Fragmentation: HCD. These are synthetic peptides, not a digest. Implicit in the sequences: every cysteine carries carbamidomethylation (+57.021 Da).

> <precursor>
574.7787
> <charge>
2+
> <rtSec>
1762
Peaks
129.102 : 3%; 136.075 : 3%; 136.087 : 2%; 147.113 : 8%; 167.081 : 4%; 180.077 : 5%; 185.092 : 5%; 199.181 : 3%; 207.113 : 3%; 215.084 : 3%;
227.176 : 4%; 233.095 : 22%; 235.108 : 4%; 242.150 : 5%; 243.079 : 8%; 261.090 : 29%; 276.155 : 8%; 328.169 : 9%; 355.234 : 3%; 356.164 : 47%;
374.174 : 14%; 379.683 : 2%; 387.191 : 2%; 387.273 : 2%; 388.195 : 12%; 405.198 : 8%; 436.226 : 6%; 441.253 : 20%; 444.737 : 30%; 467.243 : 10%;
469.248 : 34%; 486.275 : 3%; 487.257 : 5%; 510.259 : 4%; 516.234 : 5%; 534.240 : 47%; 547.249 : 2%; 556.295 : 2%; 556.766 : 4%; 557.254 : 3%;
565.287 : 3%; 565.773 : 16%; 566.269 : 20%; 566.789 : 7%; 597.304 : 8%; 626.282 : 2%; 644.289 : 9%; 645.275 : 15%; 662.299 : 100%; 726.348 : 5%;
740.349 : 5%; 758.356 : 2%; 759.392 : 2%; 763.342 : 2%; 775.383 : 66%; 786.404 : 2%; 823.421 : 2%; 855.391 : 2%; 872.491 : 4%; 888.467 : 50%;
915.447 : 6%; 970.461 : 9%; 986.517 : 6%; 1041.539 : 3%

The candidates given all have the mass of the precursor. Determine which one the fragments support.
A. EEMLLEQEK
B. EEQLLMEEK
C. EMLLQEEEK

C, namely EMLLQEEEK.

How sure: 0.99
Ion assignments:
147.113	y1
276.155	y2
405.198	y3
534.240	y4
662.299	y5
775.383	y6
388.195	y6^2+
888.467	y7
444.737	y7^2+
510.259	y8^2+
261.090	b2
374.174	b3
487.257	b4
129.102	y1-H2O
387.191	y3-H2O
516.234	y4-H2O
644.289	y5-H2O
645.275	y5-NH3
758.356	y6-NH3
379.683	y6-NH3^2+
436.226	y7-NH3^2+
243.079	b2-H2O
356.164	b3-H2O
469.248	b4-H2O
597.304	b5-H2O
726.348	b6-H2O
855.391	b7-H2O
233.095	a2
565.773	precursor-H2O^2+
566.269	precursor-NH3^2+
199.181	int(LL-CO)
227.176	int(LL)
242.150	int(LQ)
355.234	int(LLQ)
486.275	int(MLLQ)